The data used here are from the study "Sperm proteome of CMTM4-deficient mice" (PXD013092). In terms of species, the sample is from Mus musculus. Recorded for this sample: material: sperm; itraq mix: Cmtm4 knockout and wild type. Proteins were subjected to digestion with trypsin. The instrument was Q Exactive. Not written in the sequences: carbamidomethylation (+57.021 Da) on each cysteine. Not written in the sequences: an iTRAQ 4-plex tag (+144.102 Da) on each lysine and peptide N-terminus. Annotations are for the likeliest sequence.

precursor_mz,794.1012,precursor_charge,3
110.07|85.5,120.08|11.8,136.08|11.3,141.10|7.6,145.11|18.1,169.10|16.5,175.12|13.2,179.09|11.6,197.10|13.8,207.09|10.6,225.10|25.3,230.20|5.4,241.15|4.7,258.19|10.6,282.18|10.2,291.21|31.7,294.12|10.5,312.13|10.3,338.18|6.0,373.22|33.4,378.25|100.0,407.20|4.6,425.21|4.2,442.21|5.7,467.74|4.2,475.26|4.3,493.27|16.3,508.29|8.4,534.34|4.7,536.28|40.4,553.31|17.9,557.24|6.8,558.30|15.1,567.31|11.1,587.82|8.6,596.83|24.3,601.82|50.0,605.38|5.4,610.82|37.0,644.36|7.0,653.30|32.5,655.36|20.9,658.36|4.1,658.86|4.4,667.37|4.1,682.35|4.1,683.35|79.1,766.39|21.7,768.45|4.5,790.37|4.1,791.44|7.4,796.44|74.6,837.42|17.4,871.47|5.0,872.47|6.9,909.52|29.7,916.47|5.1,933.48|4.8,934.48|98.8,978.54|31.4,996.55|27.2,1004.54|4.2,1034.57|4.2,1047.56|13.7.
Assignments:
y2 378.25
y7 934.48
imm H 110.07
b4 683.35
b5 796.44
b9-18^2+ 601.82
b3 536.28
b9^2+ 610.82
b2 373.22
y4 653.30
y1 291.21
b7-18 978.54
b6 909.52
b7 996.55
internal-SH 225.10
y5 766.39
a4 655.36
cleaved tag 145.11
y6 837.42
internal-PA 169.10
y3 493.27
b8-18^2+ 558.30
internal-SH-28 197.10
y8 1047.56
imm F 120.08
imm Y 136.08
b8^2+ 567.31
internal-SH-18 207.09
b1 258.19
internal-SHS-18 294.12
internal-SHS 312.13
internal-LPA 282.18
a3 508.29
internal-PA-28 141.10
internal-PALCD 557.24
internal-LSH 338.18
internal-PALC 442.21
a1 230.20
y7-18 916.47
b10-18^2+ iso1 658.86
y3-18 475.26
internal-LSHS 425.21
y7^2+ 467.74
y16^2+ 1004.54
b10-18^2+ 658.36
b10^2+ 667.37
Suggested sequence: LDYFLLSHSLLPALCDSK
Conf.: 99%
Competing matches: none found
Mods: only the fixed ones; Calculated monoisotopic mass: 2379.2752 Da; Mass error: +2.8 ppm; Explained intensity: 88%; Cleavages seen: 17 of 17; Protein: DNA repair nuclease/redox regulator APEX1 (Apex1, P28352); Position in protein: 281-298; Protein's organism: Mus musculus; Stretches of unproven order: none